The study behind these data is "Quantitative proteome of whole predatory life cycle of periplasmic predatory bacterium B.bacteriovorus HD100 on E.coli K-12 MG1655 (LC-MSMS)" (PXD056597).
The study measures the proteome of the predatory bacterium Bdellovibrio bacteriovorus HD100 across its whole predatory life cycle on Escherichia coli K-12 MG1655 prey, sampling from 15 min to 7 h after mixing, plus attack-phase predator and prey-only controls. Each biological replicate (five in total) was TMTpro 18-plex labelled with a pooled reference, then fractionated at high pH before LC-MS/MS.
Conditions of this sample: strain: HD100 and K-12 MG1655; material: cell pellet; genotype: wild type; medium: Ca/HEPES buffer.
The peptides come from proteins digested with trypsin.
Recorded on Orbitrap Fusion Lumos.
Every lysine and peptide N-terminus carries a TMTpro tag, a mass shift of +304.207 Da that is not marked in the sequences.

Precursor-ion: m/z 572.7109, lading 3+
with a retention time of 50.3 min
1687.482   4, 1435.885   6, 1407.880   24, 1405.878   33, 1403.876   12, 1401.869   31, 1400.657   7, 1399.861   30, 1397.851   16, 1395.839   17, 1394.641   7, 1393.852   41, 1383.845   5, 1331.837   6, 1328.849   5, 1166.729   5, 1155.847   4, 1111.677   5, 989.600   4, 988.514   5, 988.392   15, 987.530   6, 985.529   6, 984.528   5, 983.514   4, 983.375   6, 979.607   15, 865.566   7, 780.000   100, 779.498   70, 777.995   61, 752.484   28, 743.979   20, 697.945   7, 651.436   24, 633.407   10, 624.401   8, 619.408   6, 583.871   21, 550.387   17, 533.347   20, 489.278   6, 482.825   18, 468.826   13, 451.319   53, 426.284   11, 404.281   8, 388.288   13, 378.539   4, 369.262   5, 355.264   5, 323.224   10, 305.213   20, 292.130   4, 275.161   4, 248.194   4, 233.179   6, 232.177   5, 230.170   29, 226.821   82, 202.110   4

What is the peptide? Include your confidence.
KNLTTVK
Reliability: 99%
Runners-up: none in contention

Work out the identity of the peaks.
| m/z | ion |
|---|---|
| 451.319 | y1 |
| 752.484 | y4 |
| 651.436 | y3 |
| 583.871 | b5++ |
| 305.213 | whole tag |
| 533.347 | b4++ |
| 482.825 | b3++ |
| 550.387 | y2 |
| 979.607 | y6 |
| 426.284 | b2++ |
| 633.407 | b6++ |
| 624.401 | b6-H2O++ |
| 865.566 | y5 |
| 369.262 | b1++ |
| 1166.729 | b5 |